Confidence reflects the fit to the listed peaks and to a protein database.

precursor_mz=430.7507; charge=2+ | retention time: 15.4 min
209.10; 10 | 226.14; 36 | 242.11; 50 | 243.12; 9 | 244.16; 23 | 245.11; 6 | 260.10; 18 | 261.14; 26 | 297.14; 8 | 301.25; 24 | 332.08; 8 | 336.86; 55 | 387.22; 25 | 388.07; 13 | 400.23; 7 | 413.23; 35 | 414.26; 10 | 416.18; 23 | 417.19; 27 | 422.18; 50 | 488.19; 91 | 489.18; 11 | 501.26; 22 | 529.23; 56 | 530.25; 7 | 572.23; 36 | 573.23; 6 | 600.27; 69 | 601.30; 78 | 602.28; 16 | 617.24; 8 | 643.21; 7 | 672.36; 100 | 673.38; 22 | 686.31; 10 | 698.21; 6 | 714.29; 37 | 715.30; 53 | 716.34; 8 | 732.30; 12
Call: no reliable match

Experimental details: Taxon: Bacillus subtilis subsp. subtilis NCIB 3610 = ATCC 6051 = DSM 10. Sample details: strain: NCIB 3610; material: pellicle biofilm cells; time: 28 h. Proteolytic enzyme: trypsin. The method of fragmentation was HCD. Low-resolution MS/MS; allow 0.5 m/z on fragment masses.